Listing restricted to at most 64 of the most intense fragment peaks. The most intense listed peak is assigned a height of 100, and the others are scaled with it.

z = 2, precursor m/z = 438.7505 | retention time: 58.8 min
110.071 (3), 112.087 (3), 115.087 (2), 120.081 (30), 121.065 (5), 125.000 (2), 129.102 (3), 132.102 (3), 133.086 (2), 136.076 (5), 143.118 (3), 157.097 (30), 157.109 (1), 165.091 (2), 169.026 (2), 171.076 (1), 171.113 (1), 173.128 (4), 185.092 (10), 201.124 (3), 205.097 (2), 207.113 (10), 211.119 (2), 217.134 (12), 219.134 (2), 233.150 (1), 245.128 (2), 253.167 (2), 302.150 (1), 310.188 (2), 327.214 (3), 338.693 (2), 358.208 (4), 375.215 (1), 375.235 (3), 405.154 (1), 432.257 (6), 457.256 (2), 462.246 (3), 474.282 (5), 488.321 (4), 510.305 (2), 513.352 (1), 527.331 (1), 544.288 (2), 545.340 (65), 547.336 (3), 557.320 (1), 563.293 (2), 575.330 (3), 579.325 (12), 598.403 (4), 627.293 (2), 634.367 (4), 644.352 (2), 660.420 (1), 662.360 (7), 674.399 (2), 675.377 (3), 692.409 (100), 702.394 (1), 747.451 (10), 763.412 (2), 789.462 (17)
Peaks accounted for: [(132.102, "y(1) +L"), (219.134, "y(2) +S"), (375.235, "y(3) +R"), (488.321, "y(4) +L"), (545.340, "y(5) +G"), (692.409, "y(6) +F"), (789.462, "y(7) +P"), (185.092, "b(2) +SP"), (201.124, "y(2)-H2O"), (358.208, "y(3)-NH3"), (527.331, "y(5)-H2O"), (674.399, "y(6)-H2O"), (675.377, "y(6)-NH3"), (157.097, "a(2)"), (143.118, "internal GL-CO"), (171.113, "internal GL"), (205.097, "internal FG"), (217.134, "internal PF-CO"), (245.128, "internal PF"), (302.150, "internal PFG"), (327.214, "internal GLR"), (474.282, "internal FGLR"), (112.087, "imm. R-NH3"), (120.081, "imm. F")]
Ranking:
  SPFGLRSL - 0.99
Modifications: none
Calculated monoisotopic mass: 875.4865 Da
Residues the ladder does not order: none

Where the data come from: Species of origin: Homo sapiens. Sample details: material: lung tumor tissue; clinical group: non-small cell lung carcinoma; extract: MHC class I immunoprecipitation (W6/32), eluted peptides. Proteolytic digestion was not part of the sample preparation. The instrument in this experiment was orbitrap.